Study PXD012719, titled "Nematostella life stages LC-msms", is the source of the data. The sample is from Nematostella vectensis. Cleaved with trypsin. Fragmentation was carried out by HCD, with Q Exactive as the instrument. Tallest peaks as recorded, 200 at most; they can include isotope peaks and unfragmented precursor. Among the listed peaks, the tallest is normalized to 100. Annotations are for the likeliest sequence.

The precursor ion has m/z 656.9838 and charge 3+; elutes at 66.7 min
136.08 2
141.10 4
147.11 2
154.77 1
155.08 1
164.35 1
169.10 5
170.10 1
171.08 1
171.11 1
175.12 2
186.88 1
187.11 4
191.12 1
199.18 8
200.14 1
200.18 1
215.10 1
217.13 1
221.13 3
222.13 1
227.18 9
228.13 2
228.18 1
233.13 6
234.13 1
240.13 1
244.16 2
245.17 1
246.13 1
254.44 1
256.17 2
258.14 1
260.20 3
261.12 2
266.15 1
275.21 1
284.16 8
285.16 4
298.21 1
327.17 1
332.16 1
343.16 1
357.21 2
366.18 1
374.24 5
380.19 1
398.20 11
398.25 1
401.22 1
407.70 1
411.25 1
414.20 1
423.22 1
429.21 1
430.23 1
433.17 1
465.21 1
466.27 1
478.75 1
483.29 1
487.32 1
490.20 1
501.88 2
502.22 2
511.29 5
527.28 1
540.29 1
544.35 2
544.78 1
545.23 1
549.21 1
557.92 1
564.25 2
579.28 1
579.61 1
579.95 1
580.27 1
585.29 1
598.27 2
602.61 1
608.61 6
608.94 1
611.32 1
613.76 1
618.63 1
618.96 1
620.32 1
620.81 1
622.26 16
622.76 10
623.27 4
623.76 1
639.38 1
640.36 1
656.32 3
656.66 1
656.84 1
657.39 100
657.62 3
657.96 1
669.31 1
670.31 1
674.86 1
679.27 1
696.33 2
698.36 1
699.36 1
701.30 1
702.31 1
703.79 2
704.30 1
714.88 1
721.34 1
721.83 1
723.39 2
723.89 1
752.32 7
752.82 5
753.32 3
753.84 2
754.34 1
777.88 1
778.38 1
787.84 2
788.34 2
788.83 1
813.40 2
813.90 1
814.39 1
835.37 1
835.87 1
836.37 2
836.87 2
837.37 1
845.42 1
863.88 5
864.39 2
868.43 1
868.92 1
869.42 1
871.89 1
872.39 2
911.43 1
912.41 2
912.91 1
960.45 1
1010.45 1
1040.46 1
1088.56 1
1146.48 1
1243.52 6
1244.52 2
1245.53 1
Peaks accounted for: 147.11 -> y1, 564.25 -> y4, 701.30 -> y5, 814.39 -> y6, 407.70 -> y6^2, 465.21 -> y7^2, 545.23 -> y8^2, 1146.48 -> y9, 1243.52 -> y10, 622.26 -> y10^2, 703.79 -> y11^2, 752.32 -> y12^2, 787.84 -> y13^2, 836.37 -> y14^2, 557.92 -> y14^3, 871.89 -> y15^2, 227.18 -> b2, 298.21 -> b3, 258.14 -> y2-18, 613.76 -> y10-17^2, 199.18 -> a2, 240.13 -> internal-APA, 266.15 -> internal-PAP, 332.16 -> internal-APY, 429.21 -> internal-PAPY, 136.08 -> Imm-Y, 200.18 -> a2 M+1, 228.18 -> b2 M+1, 622.76 -> y10^2 M+1, 623.27 -> y10^2 M+2, 702.31 -> y5 M+1, 704.30 -> y11^2 M+1, 752.82 -> y12^2 M+1, 788.34 -> y13^2 M+1, 836.87 -> y14^2 M+1, 837.37 -> y14^2 M+2, 872.39 -> y15^2 M+1, 1244.52 -> y10 M+1, 1245.53 -> y10 M+2
Proposed sequence: LLAPAPYPGC[Carbamidomethyl]DLHC[Carbamidomethyl]QEK
Estimated probability: 99%
Also possible: none in contention
Modified residues: carbamidomethylation on C10 and carbamidomethylation on C14
Theoretical neutral mass: 1967.9234 Da
Precursor error: +3.2 ppm
Cleavages seen: 13 of 16
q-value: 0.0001